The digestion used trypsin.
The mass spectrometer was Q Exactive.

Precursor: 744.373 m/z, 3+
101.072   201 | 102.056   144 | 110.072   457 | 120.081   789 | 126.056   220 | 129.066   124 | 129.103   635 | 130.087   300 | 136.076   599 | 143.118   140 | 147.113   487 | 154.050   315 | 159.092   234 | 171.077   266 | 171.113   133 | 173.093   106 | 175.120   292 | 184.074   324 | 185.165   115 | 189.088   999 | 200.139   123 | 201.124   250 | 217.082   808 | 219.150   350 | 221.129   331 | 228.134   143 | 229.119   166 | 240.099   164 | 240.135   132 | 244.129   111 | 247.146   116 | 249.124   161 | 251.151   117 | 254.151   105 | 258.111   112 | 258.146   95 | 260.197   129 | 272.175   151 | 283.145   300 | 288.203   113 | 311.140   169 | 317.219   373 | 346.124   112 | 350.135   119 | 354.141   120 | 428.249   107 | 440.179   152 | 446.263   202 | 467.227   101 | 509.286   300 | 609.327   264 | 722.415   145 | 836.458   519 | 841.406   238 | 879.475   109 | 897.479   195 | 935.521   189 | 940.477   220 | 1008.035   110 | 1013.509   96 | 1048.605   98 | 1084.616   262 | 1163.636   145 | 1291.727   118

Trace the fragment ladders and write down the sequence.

For the precursor at m/z 744.373 in charge state 3+, the neutral mass is 2230.097 Da.

Beginning at water plus a proton (19.018), read the y ions from the C-terminus:
y1 147.113: +128.095 = K
y2 260.197: +113.084 = L/I
y3 317.219: +57.022 = G
y4 446.263: +129.044 = E
y5 609.327: +163.064 = Y
y6 722.415: +113.088 = L/I
y7 836.458: +114.043 = N
y8 935.521: +99.063 = V
y9 1048.605: +113.084 = L/I
y10 1163.636: +115.031 = D
y11 1291.727: +128.091 = K
Remainder from the last y ion to MH+: 939.38 = a stretch that the mass alone does not identify

b ions read from the N-terminal end; the starting point is a proton (1.007):
b2 217.082: +216.075 = a gap (could be D + T, or E + S, in either order)
b3 346.124: +129.042 = E

From b 346.124, y 1291.727 and the neutral mass: 594.26 = a stretch that the mass alone does not identify

The steps fix [gap 216.075]E[gap 594.26]KDLVNLYEGLK, where a mass stands for residues that they leave open. Any L could be I.

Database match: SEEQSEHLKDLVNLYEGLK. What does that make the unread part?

216.075 Da is SE, whose residues add up to 216.075.
594.26 Da is QSEHL, whose residues add up to 594.276.
The peptide's calculated mass is 2230.112 Da.

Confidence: strong, 90%
Labelled peaks: 101.072 imm. Q; 102.056 imm. E; 110.072 imm. H; 129.103 y1-H2O; 130.087 y1-NH3; 136.076 imm. Y; 143.118 GL-CO internal; 147.113 y1; 171.113 GL internal; 189.088 a2; 200.139 NL-CO internal; 201.124 DL-CO internal; 217.082 b2; 228.134 NL internal; 229.119 DL internal; 240.099 EQ-H2O internal; 244.129 KD internal; 251.151 HL internal; 258.111 EQ internal; 260.197 y2; 317.219 y3; 346.124 b3; 350.135 YEG internal; 354.141 SEH internal; 428.249 y4-H2O; 446.263 y4; 467.227 SEHL internal; 609.327 y5; 722.415 y6; 836.458 y7; 879.475 y15²⁺; 935.521 y8; 1008.035 y17²⁺; 1048.605 y9; 1163.636 y10; 1291.727 y11